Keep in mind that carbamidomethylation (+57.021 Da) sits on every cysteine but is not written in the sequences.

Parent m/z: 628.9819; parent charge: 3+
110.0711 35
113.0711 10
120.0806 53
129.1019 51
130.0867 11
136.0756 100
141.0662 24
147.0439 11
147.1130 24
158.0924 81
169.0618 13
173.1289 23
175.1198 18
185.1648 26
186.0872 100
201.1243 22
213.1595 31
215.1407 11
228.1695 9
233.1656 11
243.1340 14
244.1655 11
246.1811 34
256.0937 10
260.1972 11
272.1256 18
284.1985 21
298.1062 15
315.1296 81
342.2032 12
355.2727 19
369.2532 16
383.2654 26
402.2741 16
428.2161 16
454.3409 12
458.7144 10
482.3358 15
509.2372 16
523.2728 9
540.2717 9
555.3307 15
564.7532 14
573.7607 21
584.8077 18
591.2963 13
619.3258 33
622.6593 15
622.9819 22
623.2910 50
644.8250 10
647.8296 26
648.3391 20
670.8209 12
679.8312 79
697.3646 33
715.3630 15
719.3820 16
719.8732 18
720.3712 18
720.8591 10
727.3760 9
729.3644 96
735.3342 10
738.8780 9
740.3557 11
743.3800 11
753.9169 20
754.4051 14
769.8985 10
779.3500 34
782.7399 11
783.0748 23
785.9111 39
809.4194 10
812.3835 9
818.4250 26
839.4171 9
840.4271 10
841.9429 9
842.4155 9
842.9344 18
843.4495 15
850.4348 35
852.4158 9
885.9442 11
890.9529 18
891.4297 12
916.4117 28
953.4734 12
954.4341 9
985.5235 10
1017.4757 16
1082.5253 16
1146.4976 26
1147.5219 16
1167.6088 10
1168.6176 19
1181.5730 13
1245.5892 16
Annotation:
m/z 175.1198: y1+ +R
m/z 619.3258: y5+
m/z 779.3500: y6+ +C
m/z 916.4117: y7+ +H
m/z 458.7144: y7++
m/z 1017.4757: y8+ +T
m/z 509.2372: y8++
m/z 1146.4976: y9+ +E
m/z 573.7607: y9++
m/z 1245.5892: y10+ +V
m/z 623.2910: y10++
m/z 679.8312: y11++ +L
m/z 729.3644: y12++ +V
m/z 785.9111: y13++ +I
m/z 850.4348: y14++ +E
m/z 885.9442: y15++ +A
m/z 186.0872: b2+ +NA
m/z 315.1296: b3+ +E
m/z 428.2161: b4+ +I
m/z 812.3835: b14++
m/z 555.3307: y5-CH4SO+
m/z 715.3630: y6-CH4SO+
m/z 852.4158: y7-CH4SO+
m/z 564.7532: y9-H2O++
m/z 1181.5730: y10-CH4SO+
m/z 591.2963: y10-CH4SO++
m/z 647.8296: y11-CH4SO++
m/z 670.8209: y11-H2O++
m/z 697.3646: y12-CH4SO++
m/z 720.3712: y12-H2O++
m/z 720.8591: y12-NH3++
m/z 169.0618: b2-NH3+
m/z 298.1062: b3-NH3+
m/z 158.0924: a2+
m/z 622.9819: prec-H2O+++
m/z 173.1289: int(LS-CO)
m/z 185.1648: int(IV-CO)
m/z 201.1243: int(LS)
m/z 213.1595: int(IV)
m/z 215.1407: int(EI-CO)
m/z 243.1340: int(EI)
m/z 342.2032: int(EIV)
m/z 110.0711: H immonium
Best candidate: NAEIVLVETHCPM[Oxidation]LSR [fairly high, 95%]
Molecular formula: C79H133N23O26S2; Calculated mass: 1883.9234 Da; Precursor error: +0.3 ppm; Matched intensity: 55%; Peptide ends: one end was not made by the enzyme; Order not shown by the fragments: P12-L14

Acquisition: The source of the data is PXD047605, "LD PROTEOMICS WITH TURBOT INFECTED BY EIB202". Material from Scophthalmus maximus was analysed. For digestion, trypsin was used. For these measurements the instrument was Q Exactive HF and fragmentation was done by HCD.